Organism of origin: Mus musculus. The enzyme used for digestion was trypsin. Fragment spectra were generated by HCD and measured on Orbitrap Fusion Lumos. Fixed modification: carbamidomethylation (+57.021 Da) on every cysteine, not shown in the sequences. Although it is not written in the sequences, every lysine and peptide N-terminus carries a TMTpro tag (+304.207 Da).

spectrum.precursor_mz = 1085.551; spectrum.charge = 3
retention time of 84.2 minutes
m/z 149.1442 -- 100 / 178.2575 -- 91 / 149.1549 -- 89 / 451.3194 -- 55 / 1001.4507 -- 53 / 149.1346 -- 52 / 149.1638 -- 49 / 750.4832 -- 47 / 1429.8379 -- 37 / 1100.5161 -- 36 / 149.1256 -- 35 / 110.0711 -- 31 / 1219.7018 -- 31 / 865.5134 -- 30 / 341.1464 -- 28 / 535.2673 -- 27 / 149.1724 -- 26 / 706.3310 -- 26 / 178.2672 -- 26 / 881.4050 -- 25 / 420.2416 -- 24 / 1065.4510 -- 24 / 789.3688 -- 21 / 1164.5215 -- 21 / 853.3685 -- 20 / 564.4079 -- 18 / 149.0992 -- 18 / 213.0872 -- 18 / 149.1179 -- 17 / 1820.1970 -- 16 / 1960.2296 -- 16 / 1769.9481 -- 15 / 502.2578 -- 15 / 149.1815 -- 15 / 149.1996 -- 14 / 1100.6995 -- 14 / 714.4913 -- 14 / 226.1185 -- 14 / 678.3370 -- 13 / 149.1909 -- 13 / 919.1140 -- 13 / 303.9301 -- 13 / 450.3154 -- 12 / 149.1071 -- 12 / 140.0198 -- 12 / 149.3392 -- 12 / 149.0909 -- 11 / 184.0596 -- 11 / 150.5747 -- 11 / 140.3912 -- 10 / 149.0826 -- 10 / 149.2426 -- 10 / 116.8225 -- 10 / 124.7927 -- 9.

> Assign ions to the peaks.
  110.0711 imm(H)
  341.1464 internal PQD
  420.2416 b1
  451.3194 y1
  535.2673 b2
  564.4079 y2
  678.3370 a4
  706.3310 b4
  750.4832 y3
  789.3688 b5-CH4SO
  853.3685 b5
  865.5134 y4
  1001.4507 b7-CH4SO
  1065.4510 b7
  1100.5161 b8-CH4SO
  1164.5215 b8
  1219.7018 y8
  1429.8379 y10

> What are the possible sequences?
{"DDGNM(+15.99)PDVPSHPQDPLGPSLDWLK": "99%"}

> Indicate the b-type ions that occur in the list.
b1, b2, b4, b5, b7 and b8.

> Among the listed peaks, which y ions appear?
y1, y2, y3, y4, y8 and y10.

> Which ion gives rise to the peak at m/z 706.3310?
The peak at m/z 706.3310 comes from b4, that is, the first 4 residues (DDGN), charge 1+.